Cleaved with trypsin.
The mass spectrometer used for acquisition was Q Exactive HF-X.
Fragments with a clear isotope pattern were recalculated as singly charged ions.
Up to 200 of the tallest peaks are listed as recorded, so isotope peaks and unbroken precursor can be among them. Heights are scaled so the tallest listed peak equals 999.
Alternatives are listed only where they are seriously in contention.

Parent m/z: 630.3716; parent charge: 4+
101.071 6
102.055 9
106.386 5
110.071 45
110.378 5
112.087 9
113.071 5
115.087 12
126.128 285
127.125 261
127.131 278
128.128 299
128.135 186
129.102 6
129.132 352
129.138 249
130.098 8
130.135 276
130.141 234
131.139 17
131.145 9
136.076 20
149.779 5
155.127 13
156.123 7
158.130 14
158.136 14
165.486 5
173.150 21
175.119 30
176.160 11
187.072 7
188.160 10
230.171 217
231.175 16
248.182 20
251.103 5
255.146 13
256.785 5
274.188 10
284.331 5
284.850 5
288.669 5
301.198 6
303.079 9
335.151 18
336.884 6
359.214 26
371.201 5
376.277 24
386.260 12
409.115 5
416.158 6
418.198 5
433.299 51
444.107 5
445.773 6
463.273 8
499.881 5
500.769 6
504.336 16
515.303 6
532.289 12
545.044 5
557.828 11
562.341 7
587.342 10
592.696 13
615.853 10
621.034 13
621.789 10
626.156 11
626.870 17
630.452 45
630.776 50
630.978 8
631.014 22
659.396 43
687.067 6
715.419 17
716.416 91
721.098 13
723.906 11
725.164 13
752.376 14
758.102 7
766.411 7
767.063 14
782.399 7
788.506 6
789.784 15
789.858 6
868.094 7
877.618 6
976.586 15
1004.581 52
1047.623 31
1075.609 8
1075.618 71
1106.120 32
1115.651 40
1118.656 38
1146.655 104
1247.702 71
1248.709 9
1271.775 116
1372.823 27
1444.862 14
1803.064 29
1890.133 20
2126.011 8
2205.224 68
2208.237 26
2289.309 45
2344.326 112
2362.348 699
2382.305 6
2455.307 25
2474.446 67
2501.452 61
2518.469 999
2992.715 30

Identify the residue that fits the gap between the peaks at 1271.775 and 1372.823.
Difference 101.048, in line with threonine (T) (residue mass 101.048).

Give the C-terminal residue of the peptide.
Lysine (K).

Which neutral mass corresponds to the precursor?
Take the m/z, subtract 1.00728, multiply what remains by 4, and you get 2517.457 Da.

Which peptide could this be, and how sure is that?
[TMT6plex]-ESK[TMT6plex]SNAATPTK[TMT6plex]GPEGK[TMT6plex]
Confidence in the match: near certain
Other candidates: none

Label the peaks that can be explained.
  102.06 imm E
  126.13 tag reporter
  127.13 tag reporter
  127.13 tag reporter
  128.13 tag reporter
  128.14 tag reporter
  129.13 tag reporter
  129.14 tag reporter
  130.14 tag reporter
  130.14 tag reporter
  131.14 tag reporter
  131.15 tag reporter
  230.17 intact tag
  231.18 intact tag iso1
  359.21 b1
  376.28 y1
  433.30 y2
  445.77 b4++
  562.34 y3
  659.40 y4
  716.42 y5
  976.59 a5
  1004.58 b5
  1047.62 a6
  1075.62 b6
  1118.66 a7
  1146.66 b7
  1247.70 b8
  1248.71 b8 iso1
  1271.78 y8
  1372.82 y9
  1803.06 b11
  2518.47 prec

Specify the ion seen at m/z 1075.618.
mz=1075.618; ion=b6; description=the first 6 residues (ESKSNA), charge 1+

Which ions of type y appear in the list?
y1, y2, y3, y4, y5, y8 and y9.